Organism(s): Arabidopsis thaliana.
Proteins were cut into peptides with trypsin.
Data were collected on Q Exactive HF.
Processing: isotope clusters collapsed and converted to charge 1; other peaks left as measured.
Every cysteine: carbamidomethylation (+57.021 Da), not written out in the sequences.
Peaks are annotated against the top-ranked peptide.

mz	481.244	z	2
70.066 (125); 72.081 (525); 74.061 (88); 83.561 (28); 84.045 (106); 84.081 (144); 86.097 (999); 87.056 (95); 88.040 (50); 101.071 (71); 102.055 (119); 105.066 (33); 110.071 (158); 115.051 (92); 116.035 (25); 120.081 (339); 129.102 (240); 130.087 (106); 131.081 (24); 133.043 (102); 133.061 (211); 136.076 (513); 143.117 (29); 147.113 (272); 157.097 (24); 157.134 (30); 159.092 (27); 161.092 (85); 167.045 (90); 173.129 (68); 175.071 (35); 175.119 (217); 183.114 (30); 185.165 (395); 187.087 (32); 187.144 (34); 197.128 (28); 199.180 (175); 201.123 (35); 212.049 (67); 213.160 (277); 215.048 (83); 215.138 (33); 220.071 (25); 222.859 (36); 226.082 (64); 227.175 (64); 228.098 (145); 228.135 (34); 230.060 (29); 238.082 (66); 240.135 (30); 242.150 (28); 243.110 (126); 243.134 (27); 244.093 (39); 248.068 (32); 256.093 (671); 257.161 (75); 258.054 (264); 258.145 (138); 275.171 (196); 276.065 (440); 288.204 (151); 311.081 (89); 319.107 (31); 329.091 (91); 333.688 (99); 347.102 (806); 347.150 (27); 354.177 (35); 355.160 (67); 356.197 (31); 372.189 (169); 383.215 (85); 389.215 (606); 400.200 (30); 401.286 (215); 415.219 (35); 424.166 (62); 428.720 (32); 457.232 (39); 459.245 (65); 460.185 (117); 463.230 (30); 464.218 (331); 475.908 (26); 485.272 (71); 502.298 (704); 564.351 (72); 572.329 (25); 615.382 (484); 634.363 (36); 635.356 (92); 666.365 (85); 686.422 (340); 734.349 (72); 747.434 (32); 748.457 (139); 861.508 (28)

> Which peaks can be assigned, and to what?
* 147.113 = y1 +K
* 275.171 = y2 +Q
* 389.215 = y3 +N
* 502.298 = y4 +I
* 615.382 = y5 +L
* 686.422 = y6 +A
* 116.035 = b1 +(+27.99)-S
* 276.065 = b2 +C
* 347.102 = b3 +A
* 460.185 = b4 +L
* 129.102 = y1-H2O
* 130.087 = y1-NH3
* 257.161 = y2-H2O
* 258.145 = y2-NH3
* 372.189 = y3-NH3
* 485.272 = y4-NH3
* 415.219 = y7-NH3^2
* 258.054 = b2-H2O
* 329.091 = b3-H2O
* 88.040 = a1
* 248.068 = a2
* 319.107 = a3
* 199.180 = internal-LI-CO
* 227.175 = internal-LI
* 228.135 = internal-IN
* 243.110 = internal-NQ
* 84.045 = Imm-Q-NH3
* 84.081 = Imm-K-NH3
* 86.097 = Imm-L/I
* 87.056 = Imm-N
* 101.071 = Imm-Q
* 133.043 = Imm-C(cam)

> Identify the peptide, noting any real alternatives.
(+27.99)-SCALINQK (strong)